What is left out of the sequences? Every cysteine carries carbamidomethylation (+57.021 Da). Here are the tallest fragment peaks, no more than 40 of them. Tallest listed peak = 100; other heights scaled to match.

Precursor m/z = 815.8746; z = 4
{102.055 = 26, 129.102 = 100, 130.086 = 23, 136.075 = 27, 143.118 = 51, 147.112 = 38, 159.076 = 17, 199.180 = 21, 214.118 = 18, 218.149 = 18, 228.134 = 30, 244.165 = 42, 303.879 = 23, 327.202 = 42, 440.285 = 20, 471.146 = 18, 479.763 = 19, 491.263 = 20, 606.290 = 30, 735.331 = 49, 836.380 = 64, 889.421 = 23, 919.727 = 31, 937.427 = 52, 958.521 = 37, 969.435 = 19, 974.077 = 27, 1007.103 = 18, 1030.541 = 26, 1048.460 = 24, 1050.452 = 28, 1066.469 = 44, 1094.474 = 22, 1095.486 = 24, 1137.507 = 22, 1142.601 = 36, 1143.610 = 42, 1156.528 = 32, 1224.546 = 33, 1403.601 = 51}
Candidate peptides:
#1 LKCDEW[+31.9898]SVNSVGKIECVSAETTEDCIAK, 0.80
Annotated peaks:
147.112  y_1
218.149  y_2
491.263  y_4
606.290  y_5
735.331  y_6
836.380  y_7
937.427  y_8
1066.469  y_9
1137.507  y_10
1224.546  y_11
1007.103  y_26+++
1050.452  b_8
889.421  b_15++
969.435  b_16++
129.102  y_1-H2O
130.086  y_1-NH3
1048.460  y_9-H2O
102.055  immonium E

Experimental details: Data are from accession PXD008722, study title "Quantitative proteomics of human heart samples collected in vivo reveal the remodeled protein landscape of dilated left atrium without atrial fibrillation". The origin of the sample is Homo sapiens. The sample: material: right atrium biopsy; clinical group: mitral valve regurgitation; fraction: 9. Proteolysis was carried out with trypsin. Instrument: Q Exactive; fragmentation: HCD.